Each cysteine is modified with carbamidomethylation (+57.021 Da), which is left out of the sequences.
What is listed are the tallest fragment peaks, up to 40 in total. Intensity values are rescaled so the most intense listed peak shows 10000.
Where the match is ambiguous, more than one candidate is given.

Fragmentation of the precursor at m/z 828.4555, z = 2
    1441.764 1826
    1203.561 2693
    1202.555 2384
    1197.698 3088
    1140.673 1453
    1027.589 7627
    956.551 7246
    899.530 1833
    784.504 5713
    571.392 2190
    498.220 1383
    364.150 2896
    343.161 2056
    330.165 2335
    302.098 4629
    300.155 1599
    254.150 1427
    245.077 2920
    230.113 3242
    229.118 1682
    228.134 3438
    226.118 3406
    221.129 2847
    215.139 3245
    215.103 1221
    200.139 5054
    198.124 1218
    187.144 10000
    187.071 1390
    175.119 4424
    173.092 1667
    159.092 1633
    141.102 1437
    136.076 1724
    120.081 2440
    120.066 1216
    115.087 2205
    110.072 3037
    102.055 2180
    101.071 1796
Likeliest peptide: TLDEGLAGDNVGLLLR - 99%
Elemental formula: C71H122N20O25 | Calculated monoisotopic mass: 1654.8890 Da | Backbone bonds with an ion: 10 of 15 | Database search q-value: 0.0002 | Protein: Elongation factor Tu (tuf, P33171) | Location: 275-290 | Precursor neutral mass: 1654.896 Da | Order taken from the database: T1-L2, N10-V11, G12-L15
Ions assigned: {"imm E": 102.055, "y1": 175.119, "int EG": 187.071, "a2": 187.144, "b2": 215.139, "int LD": 229.118, "int DE": 245.077, "int EGL": 300.155, "int DEG": 302.098, "b3": 330.165, "b5-H2O": 498.220, "y5": 571.392, "y7": 784.504, "y8": 899.530, "y9": 956.551, "y10": 1027.589, "y11": 1140.673, "y12": 1197.698, "y14": 1441.764}

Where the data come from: Sample organism: Synechococcus elongatus PCC 7942 = FACHB-805. Protein digestion was performed with trypsin. Tandem mass spectra were obtained on Q Exactive.